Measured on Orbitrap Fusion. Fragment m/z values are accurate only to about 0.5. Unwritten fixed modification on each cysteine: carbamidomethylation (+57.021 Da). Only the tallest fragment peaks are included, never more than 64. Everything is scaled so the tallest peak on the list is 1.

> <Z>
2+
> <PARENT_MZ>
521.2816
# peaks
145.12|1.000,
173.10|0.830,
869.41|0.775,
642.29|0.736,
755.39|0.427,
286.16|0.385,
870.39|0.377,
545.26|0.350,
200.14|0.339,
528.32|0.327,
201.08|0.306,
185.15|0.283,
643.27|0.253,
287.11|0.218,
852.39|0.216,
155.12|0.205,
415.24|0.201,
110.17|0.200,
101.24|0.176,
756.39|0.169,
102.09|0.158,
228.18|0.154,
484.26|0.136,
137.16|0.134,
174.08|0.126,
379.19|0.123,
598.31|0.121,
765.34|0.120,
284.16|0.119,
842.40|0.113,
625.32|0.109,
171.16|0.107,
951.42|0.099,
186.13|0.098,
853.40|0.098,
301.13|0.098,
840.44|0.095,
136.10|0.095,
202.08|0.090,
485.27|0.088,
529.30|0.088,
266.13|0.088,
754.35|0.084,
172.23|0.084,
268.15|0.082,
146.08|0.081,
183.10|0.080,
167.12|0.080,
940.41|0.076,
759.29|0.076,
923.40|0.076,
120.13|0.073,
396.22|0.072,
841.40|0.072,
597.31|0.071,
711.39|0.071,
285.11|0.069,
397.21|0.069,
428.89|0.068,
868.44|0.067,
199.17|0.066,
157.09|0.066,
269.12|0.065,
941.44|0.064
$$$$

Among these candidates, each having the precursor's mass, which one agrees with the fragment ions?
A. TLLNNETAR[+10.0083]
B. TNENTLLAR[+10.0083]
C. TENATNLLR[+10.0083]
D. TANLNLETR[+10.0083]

D: TANLNLETR[+10.0083]. Matched b and y ions per candidate: 3 for A, 2 for B, 2 for C and 10 for D.

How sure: firm
Labelled peaks: 145.12 = a2 | 155.12 = b2-H2O | 167.12 = y1-H2O | 173.10 = b2 | 185.15 = y1 | 268.15 = y2-H2O | 286.16 = y2 | 287.11 = b3 | 415.24 = y3 | 528.32 = y4 | 529.30 = y4 isotope | 625.32 = y5-NH3 | 642.29 = y5 | 643.27 = y5 isotope | 755.39 = y6 | 840.44 = b8-NH3 | 852.39 = y7-NH3 | 853.40 = y7-NH3 isotope | 869.41 = y7 | 870.39 = y7 isotope | 923.40 = y8-NH3 | 940.41 = y8